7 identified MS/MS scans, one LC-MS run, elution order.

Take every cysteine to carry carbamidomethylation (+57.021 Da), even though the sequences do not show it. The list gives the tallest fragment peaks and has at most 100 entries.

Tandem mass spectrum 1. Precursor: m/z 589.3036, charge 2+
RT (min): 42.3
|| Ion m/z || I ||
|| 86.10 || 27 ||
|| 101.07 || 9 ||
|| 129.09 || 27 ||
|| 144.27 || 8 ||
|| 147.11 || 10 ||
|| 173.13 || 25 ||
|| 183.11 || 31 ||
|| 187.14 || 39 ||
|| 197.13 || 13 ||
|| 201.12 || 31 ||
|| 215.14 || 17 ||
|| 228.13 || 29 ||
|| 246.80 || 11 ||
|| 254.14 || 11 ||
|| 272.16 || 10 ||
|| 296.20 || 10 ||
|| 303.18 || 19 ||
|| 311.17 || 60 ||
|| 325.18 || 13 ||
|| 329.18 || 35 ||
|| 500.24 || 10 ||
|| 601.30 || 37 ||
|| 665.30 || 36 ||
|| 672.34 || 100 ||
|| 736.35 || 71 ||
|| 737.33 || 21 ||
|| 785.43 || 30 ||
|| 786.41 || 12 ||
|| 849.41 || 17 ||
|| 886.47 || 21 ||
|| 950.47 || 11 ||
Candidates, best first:
  GAVTIATNM(ox)AGR (prob. 0.90)
Theoretical neutral mass: 1176.5921 Da; Explained intensity: 64%; Protein match: Protein translocase subunit SecA (secA, Q04J70); Stretches of unproven order: G1-V3, T7-M9, A10-R12
Peaks accounted for: 86.10: imm L/I, 101.07: a2, 228.13: b3, 272.16: internal AVT, 303.18: y3, 311.17: b4-18, 329.18: b4, 601.30: y6-64, 665.30: y6, 672.34: y7-64, 736.35: y7, 785.43: y8-64, 849.41: y8, 886.47: y9-64, 950.47: y9

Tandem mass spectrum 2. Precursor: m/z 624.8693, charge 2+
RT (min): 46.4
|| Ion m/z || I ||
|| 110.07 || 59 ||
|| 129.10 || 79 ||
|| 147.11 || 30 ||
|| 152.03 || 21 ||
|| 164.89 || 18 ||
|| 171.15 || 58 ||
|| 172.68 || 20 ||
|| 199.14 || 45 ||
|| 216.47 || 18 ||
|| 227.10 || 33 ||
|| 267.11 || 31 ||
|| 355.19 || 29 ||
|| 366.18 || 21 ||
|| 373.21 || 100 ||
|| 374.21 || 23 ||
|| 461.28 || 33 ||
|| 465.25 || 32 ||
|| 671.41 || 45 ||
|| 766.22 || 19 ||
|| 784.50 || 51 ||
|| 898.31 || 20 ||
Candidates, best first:
  VVEHLGLKPEK (prob. 0.99)
Theoretical neutral mass: 1247.7238 Da; Explained intensity: 76%; Protein match: peptidylprolyl isomerase (SPD_1367, A0A0H2ZLJ0); Stretches of unproven order: G6-K8, P9-E10
Peaks accounted for: 110.07: imm H, 129.10: y1-18, 147.11: y1, 171.15: a2, 199.14: b2, 227.10: internal PE, 267.11: internal EH, 355.19: y3-18, 366.18: internal VEH, 373.21: y3, 461.28: y8^2, 465.25: b4, 671.41: y6

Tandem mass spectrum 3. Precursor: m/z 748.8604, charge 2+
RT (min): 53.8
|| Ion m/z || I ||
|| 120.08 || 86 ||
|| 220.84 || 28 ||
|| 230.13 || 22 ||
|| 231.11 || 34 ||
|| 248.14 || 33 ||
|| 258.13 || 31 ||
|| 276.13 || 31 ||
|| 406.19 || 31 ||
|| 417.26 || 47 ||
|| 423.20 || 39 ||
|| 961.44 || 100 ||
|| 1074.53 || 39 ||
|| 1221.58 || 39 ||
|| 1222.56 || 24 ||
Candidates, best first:
  QFFIGENEDKNR (prob. 0.90)
Theoretical neutral mass: 1495.7056 Da; Explained intensity: 69%; Protein match: Aminopeptidase (pepN, A0A0H2ZN13); Stretches of unproven order: Q1-F2, G5-D9, K10-R12
Peaks accounted for: 120.08: imm F, 248.14: a2, 258.13: b2-18, 276.13: b2, 417.26: y3, 423.20: b3, 961.44: y8, 1221.58: y10

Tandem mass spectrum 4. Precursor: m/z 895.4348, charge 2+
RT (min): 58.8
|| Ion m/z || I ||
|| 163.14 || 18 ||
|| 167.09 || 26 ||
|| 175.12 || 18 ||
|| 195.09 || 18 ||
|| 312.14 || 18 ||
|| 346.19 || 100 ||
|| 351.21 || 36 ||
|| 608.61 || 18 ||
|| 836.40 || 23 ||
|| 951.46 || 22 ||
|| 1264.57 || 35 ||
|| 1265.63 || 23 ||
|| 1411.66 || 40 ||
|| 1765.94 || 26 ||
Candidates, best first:
  IAGHFNAQDIYVDGNR (prob. 0.90)
Theoretical neutral mass: 1788.8543 Da; Explained intensity: 51%; Protein match: Ribonuclease J (rnj, A0A0H2ZMS9); Stretches of unproven order: I1-H4, N6-Q8, D9-D13, G14-N15
Peaks accounted for: 175.12: y1, 346.19: y3, 951.46: y8, 1264.57: y11, 1411.66: y12

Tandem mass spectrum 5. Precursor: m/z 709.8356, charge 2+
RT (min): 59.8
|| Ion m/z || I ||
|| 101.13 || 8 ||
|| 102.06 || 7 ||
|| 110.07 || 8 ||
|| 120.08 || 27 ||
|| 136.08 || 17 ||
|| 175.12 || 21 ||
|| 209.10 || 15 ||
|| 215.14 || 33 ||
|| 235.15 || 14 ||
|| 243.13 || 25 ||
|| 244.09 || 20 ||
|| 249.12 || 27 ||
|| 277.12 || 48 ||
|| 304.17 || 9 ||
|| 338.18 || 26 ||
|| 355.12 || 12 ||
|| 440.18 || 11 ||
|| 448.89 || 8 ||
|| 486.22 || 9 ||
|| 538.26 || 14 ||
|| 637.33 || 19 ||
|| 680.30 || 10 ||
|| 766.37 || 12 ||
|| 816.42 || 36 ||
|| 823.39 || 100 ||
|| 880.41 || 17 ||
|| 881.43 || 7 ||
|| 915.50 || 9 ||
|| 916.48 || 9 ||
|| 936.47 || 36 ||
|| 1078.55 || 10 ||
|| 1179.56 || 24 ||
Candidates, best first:
  FEYVSLQTM(ox)ER (prob. 0.99)
Theoretical neutral mass: 1417.6548 Da; Explained intensity: 37%; Protein match: Peptidase T (pepT, Q04KS5); Stretches of unproven order: F1-E2, S5-L6, Q7-M9
Peaks accounted for: 102.06: imm E, 120.08: imm F, 136.08: imm Y, 175.12: y1, 249.12: a2, 277.12: b2, 304.17: y2, 440.18: b3, 680.30: y5, 816.42: y7-64, 880.41: y7, 1078.55: y9-64

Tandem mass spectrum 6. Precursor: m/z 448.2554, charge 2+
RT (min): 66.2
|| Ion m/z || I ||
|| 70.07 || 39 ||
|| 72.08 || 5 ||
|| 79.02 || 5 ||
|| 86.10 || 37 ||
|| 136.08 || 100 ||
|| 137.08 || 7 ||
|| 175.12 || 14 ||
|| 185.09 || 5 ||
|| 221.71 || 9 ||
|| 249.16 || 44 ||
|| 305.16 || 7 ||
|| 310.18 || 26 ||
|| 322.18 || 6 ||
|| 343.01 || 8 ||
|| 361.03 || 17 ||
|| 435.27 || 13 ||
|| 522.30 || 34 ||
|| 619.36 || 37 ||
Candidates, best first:
  LYPSLFR (prob. 0.99)
Theoretical neutral mass: 894.4963 Da; Explained intensity: 88%; Protein match: Glucose-6-phosphate 1-dehydrogenase (zwf, O54537); Stretches of unproven order: L1-Y2
Peaks accounted for: 70.07: imm P, 86.10: imm L/I, 136.08: imm Y, 175.12: y1, 185.09: internal PS, 249.16: a2, 305.16: y2-17, 310.18: y5^2, 322.18: y2, 435.27: y3, 522.30: y4, 619.36: y5

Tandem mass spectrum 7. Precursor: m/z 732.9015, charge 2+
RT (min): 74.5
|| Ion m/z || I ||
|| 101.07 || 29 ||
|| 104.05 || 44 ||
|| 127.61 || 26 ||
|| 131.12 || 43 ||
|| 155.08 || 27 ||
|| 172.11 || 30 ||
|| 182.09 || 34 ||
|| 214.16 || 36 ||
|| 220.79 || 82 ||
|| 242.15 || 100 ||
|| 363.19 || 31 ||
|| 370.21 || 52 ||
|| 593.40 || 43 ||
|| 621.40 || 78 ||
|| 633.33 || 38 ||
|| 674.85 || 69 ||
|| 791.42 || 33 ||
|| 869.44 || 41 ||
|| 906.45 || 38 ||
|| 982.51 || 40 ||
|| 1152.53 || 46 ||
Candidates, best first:
  LQQILTYLESEK (prob. 0.90)
Theoretical neutral mass: 1463.7872 Da; Explained intensity: 34%; Protein match: Proline dipeptidase PepQ (pepQ, A0A0H2ZNZ1); Stretches of unproven order: L1-Q2, T6-E9, S10-K12
Peaks accounted for: 101.07: imm Q, 214.16: a2, 242.15: b2, 363.19: y3, 370.21: b3, 869.44: y7, 982.51: y8

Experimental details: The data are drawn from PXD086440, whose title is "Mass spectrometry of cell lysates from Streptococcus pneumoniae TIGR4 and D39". The study covers Streptococcus pneumoniae TIGR4 and Streptococcus pneumoniae D39. The protease here was trypsin. Data were collected on Q Exactive HF.